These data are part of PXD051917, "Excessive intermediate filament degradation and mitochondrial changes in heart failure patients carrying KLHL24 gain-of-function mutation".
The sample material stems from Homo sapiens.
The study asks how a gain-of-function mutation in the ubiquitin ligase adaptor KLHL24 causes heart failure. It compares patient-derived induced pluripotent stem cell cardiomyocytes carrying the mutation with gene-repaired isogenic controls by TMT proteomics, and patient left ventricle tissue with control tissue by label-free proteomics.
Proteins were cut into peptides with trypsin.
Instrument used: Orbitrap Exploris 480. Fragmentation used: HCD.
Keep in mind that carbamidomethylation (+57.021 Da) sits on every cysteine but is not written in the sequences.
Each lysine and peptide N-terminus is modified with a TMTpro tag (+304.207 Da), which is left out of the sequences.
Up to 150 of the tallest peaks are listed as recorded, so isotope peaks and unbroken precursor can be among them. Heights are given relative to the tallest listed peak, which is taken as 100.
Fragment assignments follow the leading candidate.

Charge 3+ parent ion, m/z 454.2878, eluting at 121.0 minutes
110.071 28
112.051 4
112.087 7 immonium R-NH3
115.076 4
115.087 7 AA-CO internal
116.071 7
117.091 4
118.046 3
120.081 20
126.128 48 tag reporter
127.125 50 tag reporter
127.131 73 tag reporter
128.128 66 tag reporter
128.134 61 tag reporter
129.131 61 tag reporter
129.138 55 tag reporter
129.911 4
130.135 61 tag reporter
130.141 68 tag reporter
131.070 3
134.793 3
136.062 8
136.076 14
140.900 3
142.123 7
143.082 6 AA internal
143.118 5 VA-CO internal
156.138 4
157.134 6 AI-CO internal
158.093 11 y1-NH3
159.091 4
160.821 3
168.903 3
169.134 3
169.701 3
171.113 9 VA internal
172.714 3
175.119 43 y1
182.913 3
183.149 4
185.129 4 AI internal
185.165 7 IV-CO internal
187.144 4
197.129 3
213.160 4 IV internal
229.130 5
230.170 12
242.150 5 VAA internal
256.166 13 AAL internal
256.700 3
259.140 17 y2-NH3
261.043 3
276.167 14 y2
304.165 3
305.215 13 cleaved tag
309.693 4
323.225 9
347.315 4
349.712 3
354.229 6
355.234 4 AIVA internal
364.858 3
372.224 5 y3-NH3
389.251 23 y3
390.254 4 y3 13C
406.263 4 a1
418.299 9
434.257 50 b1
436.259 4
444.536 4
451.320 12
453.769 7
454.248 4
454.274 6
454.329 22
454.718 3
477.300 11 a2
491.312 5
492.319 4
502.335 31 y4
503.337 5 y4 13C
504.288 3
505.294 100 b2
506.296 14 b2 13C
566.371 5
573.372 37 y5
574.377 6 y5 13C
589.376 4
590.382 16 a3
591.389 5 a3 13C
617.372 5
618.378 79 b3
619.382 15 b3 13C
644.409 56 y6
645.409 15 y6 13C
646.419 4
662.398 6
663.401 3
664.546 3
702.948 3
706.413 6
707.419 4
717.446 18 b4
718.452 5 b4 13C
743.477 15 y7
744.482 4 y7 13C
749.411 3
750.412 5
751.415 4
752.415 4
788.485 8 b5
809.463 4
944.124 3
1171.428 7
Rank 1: EAIVAALLTR
ID confidence: 0.99
Also possible: n/a
Modified residues: only the fixed ones; Elemental formula: C55[13C]7H110N14[15N]2O17; Monoisotopic mass: 1359.8410 Da; Precursor error: +0.4 ppm; Bonds covered: 9 of 9; Order not fixed by the main ion series: none